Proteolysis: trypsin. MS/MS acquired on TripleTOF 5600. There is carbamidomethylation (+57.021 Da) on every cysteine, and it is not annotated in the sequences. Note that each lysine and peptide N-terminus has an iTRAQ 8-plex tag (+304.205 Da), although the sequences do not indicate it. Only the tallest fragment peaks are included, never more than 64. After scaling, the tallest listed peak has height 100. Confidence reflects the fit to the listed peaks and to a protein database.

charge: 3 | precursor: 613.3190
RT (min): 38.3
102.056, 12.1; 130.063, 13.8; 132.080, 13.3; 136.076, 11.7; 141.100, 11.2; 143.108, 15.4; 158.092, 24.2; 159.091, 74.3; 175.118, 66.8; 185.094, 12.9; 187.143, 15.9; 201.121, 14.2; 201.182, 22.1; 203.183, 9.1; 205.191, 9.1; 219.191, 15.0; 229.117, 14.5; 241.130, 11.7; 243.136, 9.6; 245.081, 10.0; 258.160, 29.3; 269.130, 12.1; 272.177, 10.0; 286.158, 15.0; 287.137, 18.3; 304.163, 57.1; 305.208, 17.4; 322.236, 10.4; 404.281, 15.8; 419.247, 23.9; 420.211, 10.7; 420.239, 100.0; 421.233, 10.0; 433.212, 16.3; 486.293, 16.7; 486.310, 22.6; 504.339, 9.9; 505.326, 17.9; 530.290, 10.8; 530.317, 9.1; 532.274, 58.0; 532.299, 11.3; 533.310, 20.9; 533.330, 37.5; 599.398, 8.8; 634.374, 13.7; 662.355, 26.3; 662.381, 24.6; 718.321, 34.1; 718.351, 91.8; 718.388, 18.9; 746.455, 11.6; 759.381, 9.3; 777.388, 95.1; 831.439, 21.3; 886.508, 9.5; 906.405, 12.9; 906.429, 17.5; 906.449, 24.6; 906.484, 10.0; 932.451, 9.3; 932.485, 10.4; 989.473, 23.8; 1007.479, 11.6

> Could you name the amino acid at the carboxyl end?
Arginine, symbol R.

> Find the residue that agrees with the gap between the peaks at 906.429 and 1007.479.
The interval measures 101.050 and matches threonine (T), residue mass 101.048.

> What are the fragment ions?
y1 175.118, y2 304.163, y3 433.212, y4 532.274, y5 718.351, y6 831.439, y7 932.485, b1 420.239, b2 533.330, b3 662.355, b4 777.388, b5 906.429, b6 1007.479, y1-NH3 158.092, y2-NH3 287.137, b4-H2O 759.381, b6-H2O 989.473, a2 505.326, a3 634.374, int. VE-CO 201.121, int. VE 229.117, Imm-E 102.056, Imm-W 159.091

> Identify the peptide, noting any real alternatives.
DLEDETLWVEER (confidence 99%)